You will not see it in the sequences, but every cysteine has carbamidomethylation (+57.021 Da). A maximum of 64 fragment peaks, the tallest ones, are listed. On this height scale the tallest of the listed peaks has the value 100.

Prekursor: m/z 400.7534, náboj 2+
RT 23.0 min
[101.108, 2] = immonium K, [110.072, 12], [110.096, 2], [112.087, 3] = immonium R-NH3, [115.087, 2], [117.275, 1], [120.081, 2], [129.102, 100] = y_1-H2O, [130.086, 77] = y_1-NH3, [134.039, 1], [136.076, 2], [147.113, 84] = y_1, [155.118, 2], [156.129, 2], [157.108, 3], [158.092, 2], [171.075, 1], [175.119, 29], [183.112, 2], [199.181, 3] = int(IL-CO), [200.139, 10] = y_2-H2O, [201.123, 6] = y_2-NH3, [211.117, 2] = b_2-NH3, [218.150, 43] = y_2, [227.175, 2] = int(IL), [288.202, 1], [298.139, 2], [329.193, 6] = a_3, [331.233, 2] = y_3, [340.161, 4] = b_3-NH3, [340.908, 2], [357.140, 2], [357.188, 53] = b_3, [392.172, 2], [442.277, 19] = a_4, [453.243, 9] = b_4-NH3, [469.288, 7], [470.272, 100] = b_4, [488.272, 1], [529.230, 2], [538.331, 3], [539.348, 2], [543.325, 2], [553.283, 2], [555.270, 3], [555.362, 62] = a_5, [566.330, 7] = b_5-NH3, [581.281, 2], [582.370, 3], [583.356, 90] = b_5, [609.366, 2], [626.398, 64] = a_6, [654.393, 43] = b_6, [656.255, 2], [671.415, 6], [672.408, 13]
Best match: RAEILAK
Reliability: weak
Other possibilities: none

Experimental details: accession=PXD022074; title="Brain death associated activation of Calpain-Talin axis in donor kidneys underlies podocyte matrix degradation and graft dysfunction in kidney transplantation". Biological source: Homo sapiens. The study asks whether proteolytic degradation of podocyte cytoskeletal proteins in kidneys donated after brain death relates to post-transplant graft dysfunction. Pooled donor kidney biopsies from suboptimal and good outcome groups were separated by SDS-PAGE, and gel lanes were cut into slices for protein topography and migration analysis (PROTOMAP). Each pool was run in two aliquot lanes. Recorded for this sample: run type: fraction series; material: kidney cortex biopsy, pooled; fraction: gel slice 08. Protease: trypsin. Instrument of acquisition: Q Exactive HF.